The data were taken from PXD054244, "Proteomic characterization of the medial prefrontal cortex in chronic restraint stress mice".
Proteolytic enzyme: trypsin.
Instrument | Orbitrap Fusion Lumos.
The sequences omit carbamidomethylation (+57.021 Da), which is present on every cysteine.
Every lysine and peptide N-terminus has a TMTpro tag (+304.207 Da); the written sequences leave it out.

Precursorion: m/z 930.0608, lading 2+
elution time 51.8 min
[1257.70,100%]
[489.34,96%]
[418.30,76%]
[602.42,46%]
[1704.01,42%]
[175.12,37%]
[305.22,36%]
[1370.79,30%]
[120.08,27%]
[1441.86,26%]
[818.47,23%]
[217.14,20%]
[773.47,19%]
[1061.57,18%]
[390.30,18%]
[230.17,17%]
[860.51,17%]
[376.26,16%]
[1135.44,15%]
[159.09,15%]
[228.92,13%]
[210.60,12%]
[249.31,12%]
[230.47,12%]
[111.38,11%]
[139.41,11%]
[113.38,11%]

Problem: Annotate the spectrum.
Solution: 175.12: y1+ | 773.47: y7+ | 1061.57: y10+ | 1257.70: y12+ | 1370.79: y13+ | 418.30: b1+ | 489.34: b2+ | 602.42: b3+ | 390.30: a1+ | 120.08: immonium F | 305.22: tag ion

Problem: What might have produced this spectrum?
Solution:
* LALPVNSSPAVIFAR, 99%

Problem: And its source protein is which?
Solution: Choline O-acetyltransferase (Chat, Q03059), residues 101 to 115.